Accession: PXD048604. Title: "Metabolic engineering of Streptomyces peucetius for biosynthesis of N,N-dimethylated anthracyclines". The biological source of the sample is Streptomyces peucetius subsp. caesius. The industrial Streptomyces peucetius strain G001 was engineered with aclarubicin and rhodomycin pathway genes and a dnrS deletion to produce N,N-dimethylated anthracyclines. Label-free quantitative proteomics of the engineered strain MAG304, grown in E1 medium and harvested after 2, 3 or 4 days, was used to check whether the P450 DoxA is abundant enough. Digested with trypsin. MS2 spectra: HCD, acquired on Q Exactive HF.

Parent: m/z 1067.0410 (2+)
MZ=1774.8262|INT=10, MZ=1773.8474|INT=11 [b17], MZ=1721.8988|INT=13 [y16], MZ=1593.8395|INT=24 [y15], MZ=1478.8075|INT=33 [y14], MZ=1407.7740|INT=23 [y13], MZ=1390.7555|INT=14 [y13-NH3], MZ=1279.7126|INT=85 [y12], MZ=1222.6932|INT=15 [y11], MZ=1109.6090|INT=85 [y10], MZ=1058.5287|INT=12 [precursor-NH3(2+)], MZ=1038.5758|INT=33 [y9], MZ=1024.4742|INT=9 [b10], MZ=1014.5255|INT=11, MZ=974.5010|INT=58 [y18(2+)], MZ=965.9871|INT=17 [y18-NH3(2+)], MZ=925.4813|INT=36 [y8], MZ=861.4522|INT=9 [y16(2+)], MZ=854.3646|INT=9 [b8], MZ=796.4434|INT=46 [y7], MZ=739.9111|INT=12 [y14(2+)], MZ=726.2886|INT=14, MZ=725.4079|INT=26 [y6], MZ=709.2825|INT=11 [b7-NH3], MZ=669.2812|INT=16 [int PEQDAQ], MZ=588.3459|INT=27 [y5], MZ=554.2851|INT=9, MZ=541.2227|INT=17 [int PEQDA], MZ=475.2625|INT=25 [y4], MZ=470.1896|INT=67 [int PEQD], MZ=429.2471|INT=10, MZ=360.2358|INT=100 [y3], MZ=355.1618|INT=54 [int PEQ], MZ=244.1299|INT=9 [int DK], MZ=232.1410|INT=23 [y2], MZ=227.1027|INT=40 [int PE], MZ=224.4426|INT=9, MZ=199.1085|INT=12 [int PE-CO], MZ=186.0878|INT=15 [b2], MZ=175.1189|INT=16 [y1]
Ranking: {"ANPEQDAQGIAIEAHLDKGR": "99%"}
Modifications: none | Formula: C89H145N29O32 | Precursor error: +3.0 ppm | Cleavages seen: 17 of 19 | Protein's organism: Streptomyces peucetius | Observed mass: 2132.067 Da | Order not fixed by the main ion series: A1-N2, P3-E4